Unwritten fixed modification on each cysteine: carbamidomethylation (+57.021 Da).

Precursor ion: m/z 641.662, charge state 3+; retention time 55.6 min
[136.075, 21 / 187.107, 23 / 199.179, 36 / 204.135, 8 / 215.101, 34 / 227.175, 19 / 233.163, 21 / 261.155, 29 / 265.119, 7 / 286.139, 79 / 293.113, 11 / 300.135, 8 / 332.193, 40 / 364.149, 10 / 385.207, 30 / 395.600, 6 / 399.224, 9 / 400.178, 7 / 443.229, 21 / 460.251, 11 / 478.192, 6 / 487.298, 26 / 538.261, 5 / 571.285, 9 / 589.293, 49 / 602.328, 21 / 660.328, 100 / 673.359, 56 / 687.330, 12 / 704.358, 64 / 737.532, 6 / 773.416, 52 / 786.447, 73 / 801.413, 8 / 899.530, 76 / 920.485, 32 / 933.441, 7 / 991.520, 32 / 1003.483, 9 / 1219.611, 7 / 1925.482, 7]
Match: LLYEANPMAFLAEQAGGK - 99%
PTMs: none | Formula: C87H135N21O26S | Matched intensity: 57% | Backbone bonds with an ion: 12 of 17 | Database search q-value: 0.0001 | Organism: Toxoplasma gondii | Order taken from the database: Y3-N6, G17-K18
Peak annotations: 204.135 = y2, 261.155 = y3, 332.193 = y4, 460.251 = y5, 589.293 = y6, 660.328 = y7, 773.416 = y8, 920.485 = y9, 991.520 = y10, 1219.611 = y12, 227.175 = b2, 704.358 = b6, 801.413 = b7, 1003.483 = b9, 187.107 = y2-NH3, 443.229 = y5-NH3, 571.285 = y6-H2O, 687.330 = b6-NH3, 199.179 = a2, 265.119 = int(YE-CO), 293.113 = int(YE), 300.135 = int(PMA), 364.149 = int(YEA), 478.192 = int(YEAN), 136.075 = immonium Y
Likely also present: DVAVLLADALQR [z=2] - 215.101 = b2, 286.139 = b3, 385.207 = b4, 487.298 = y4, 602.328 = y5, 673.359 = y6, 786.447 = y7, 899.530 = y8

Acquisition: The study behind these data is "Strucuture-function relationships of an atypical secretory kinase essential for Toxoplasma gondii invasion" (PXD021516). Sampled organism(s): Toxoplasma gondii GT1. Cleaved with trypsin. Run on Q Exactive Plus.